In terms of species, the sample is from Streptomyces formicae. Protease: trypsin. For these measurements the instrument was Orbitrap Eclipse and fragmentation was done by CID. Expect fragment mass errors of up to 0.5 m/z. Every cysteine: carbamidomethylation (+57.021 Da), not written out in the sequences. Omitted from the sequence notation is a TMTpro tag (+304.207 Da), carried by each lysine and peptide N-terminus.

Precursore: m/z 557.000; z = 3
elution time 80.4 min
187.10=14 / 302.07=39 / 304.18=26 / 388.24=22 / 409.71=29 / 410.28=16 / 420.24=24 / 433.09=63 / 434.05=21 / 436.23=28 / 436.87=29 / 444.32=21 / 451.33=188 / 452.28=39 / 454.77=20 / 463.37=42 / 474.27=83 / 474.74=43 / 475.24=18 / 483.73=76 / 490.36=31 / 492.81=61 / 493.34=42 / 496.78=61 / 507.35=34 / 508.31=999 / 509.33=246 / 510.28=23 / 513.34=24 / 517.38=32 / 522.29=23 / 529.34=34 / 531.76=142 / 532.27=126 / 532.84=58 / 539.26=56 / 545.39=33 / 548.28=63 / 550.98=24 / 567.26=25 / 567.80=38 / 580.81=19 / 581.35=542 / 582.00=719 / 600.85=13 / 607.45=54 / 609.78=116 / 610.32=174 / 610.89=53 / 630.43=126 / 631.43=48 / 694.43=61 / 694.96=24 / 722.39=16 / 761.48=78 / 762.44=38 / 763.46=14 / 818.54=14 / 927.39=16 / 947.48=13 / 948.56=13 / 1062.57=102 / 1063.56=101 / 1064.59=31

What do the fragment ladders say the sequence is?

For the precursor at m/z 557.000 in charge state 3+, the neutral mass is 1667.978 Da.

Stepping through the y ions from the C-terminus, beginning from water plus a proton (19.018):
y1 451.33: +432.31 = K(+304.21)
y2 508.31: +56.98 = G
y3 607.45: +99.14 = V
y4 722.39: +114.94 = D
MH+ - last y ion: 946.60 = an unresolved gap

b series, read from the N-terminus, starting from a proton (1.007):
b2 517.38: +516.37 = a gap (could be D + P, or L/I + V, after taking off the terminal +304.21, in either order)
b3 630.43: +113.05 = L/I
b4 761.48: +131.05 = M
b5 818.54: +57.06 = G
b6 947.48: +128.94 = E
b7 1062.57: +115.09 = D
Difference between MH+ less water and the last b ion: 588.40 = a gap (could be K(+304.21) + R, in either order)

From these steps alone: {516.37}LMGEDVGK. Leu and Ile weigh the same, so both are written L.

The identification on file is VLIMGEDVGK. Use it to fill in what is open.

516.37: [TMTpro]-VL, 516.360 by calculation
Peptide mass: 1667.978 Da (calculated).

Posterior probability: 0.99
Fragment assignments: {"y3++": 304.18, "b5++": 409.71, "y1+": 451.33, "y1+ isotope": 452.28, "y6++": 454.77, "b6++": 474.27, "y2-H2O+": 490.36, "y2+": 508.31, "y2+ isotope": 509.33, "b2+": 517.38, "b7++": 531.76, "b8++": 581.35, "y3+": 607.45, "b9++": 610.32, "b3+": 630.43, "b3+ isotope": 631.43, "y4+": 722.39, "b4+": 761.48, "b4+ isotope": 762.44, "b5+": 818.54, "b6+": 947.48, "b7+": 1062.57}